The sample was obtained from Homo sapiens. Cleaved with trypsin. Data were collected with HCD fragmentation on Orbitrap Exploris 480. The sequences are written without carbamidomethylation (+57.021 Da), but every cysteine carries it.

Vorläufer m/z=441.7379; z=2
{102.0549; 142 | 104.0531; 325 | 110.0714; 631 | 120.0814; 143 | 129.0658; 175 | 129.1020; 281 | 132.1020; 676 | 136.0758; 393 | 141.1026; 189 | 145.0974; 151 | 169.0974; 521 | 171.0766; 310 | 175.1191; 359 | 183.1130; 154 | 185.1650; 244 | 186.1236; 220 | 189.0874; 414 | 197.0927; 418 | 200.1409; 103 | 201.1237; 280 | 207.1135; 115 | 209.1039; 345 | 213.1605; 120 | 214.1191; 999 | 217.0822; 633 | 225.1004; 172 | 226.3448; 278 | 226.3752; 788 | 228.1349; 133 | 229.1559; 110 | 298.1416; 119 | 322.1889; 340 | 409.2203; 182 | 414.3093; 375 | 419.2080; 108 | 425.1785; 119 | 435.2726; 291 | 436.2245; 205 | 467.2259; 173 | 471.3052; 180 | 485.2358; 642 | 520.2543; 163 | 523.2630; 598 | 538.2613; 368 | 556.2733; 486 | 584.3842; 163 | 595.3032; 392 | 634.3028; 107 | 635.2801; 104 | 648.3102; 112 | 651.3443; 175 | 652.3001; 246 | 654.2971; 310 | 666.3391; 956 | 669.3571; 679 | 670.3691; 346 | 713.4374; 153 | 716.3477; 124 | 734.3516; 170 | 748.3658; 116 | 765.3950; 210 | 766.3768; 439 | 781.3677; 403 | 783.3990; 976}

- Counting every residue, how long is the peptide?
  8 residues.

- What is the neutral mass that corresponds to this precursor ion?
  Applying (m/z − 1.00728) × 2 yields 881.461 Da.

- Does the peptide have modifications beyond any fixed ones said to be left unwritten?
  No, none.

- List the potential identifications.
  VNLAHSEI
Certainty: very strong
Alternatives: none

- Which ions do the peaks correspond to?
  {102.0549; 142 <E immonium> | 104.0531; 325 <?> | 110.0714; 631 <H immonium> | 120.0814; 143 <?> | 129.0658; 175 <?> | 129.1020; 281 <?> | 132.1020; 676 <y1> | 136.0758; 393 <?> | 141.1026; 189 <?> | 145.0974; 151 <?> | 169.0974; 521 <?> | 171.0766; 310 <?> | 175.1191; 359 <?> | 183.1130; 154 <?> | 185.1650; 244 <?> | 186.1236; 220 <a2> | 189.0874; 414 <?> | 197.0927; 418 <b2-NH3> | 200.1409; 103 <?> | 201.1237; 280 <?> | 207.1135; 115 <?> | 209.1039; 345 <?> | 213.1605; 120 <?> | 214.1191; 999 <b2> | 217.0822; 633 <?> | 225.1004; 172 <?> | 226.3448; 278 <?> | 226.3752; 788 <?> | 228.1349; 133 <?> | 229.1559; 110 <?> | 298.1416; 119 <?> | 322.1889; 340 <int. LAH> | 409.2203; 182 <int. LAHS> | 414.3093; 375 <?> | 419.2080; 108 <?> | 425.1785; 119 <int. AHSE> | 435.2726; 291 <?> | 436.2245; 205 <?> | 467.2259; 173 <y4-H2O> | 471.3052; 180 <?> | 485.2358; 642 <y4> | 520.2543; 163 <?> | 523.2630; 598 <?> | 538.2613; 368 <y5-H2O> | 556.2733; 486 <y5> | 584.3842; 163 <?> | 595.3032; 392 <?> | 634.3028; 107 <?> | 635.2801; 104 <?> | 648.3102; 112 <?> | 651.3443; 175 <y6-H2O> | 652.3001; 246 <?> | 654.2971; 310 <?> | 666.3391; 956 <?> | 669.3571; 679 <y6> | 670.3691; 346 <?> | 713.4374; 153 <?> | 716.3477; 124 <?> | 734.3516; 170 <b7-NH3> | 748.3658; 116 <?> | 765.3950; 210 <y7-H2O> | 766.3768; 439 <y7-NH3> | 781.3677; 403 <?> | 783.3990; 976 <y7>}
Probable second peptide in the scan: TDACFIR, 2+, precursor 441.71. Ions: y1 175.1191, b2 217.0822, y3 435.2726, y4 595.3032, y5 666.3391, y6 781.3677